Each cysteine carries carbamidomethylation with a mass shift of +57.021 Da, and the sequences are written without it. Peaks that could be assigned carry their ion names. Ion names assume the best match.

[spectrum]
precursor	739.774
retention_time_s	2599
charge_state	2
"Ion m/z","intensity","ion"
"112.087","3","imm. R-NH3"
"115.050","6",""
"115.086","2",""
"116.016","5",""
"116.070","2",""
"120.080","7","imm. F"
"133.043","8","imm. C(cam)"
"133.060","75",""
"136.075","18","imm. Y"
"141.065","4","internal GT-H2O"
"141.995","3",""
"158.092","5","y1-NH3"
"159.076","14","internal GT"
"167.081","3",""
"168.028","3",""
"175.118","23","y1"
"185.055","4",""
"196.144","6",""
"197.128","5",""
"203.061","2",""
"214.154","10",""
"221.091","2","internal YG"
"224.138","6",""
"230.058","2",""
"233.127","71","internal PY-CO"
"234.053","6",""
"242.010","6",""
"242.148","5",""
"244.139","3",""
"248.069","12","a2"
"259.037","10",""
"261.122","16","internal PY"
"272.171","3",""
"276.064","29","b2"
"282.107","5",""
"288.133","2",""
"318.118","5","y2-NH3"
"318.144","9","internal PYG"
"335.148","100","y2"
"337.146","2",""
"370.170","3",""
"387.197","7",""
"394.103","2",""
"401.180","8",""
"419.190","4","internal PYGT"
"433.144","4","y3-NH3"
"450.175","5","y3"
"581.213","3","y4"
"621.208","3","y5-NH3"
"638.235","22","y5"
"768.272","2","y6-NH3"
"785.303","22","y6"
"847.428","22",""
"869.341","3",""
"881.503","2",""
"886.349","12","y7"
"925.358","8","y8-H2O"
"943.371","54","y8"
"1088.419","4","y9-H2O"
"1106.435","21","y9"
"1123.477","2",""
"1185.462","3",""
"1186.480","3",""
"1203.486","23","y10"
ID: DCPYGTFGMDCR
Certainty: probable
Calculated monoisotopic mass: 1477.5425 Da
Bonds covered: 10 of 11
Source protein: Endothelial cell-specific molecule 1 (ESM1, Q9NQ30)
Residues: 101-112
Species: Homo sapiens
Precursor neutral mass: 1477.533 Da
Order not fixed by the main ion series: D1-C2

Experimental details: Organism: Homo sapiens. Enzymatic digestion was performed using trypsin. Acquired with HCD fragmentation.